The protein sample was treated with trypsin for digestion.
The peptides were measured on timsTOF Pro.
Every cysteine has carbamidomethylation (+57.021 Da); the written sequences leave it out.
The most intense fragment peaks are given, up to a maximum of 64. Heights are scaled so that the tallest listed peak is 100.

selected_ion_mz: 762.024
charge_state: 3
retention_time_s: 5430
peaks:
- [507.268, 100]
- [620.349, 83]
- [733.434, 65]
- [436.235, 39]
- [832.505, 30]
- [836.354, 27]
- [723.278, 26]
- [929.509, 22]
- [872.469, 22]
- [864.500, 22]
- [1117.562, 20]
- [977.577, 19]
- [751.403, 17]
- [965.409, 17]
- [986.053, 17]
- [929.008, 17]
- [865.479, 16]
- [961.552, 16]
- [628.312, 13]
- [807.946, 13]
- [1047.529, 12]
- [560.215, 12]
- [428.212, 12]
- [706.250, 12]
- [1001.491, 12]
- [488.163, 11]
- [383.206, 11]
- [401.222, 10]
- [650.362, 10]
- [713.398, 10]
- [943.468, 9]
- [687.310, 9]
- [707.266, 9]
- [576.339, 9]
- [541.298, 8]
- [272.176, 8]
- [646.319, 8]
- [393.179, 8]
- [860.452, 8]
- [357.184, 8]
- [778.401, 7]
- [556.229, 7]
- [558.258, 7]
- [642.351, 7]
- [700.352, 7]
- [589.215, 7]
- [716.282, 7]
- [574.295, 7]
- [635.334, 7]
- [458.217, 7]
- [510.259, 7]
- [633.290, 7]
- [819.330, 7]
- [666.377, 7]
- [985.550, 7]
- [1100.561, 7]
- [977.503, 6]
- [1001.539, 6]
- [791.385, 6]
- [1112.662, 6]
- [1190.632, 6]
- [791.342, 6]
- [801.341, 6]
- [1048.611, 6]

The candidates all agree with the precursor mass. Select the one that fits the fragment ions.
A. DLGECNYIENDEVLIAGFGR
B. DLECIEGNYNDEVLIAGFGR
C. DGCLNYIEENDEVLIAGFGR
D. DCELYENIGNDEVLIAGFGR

C

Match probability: 99%
Assignments: y4 = 436.235, y5 +A = 507.268, y6 +I = 620.349, y7 +L = 733.434, y8 +V = 832.505, y9 +E = 961.552, y11 +ND = 1190.632, b5 = 560.215, b6 +Y = 723.278, b7 +I = 836.354, b8 +E = 965.409, b6-NH3 = 706.250, b7-NH3 = 819.330, EEND internal = 488.163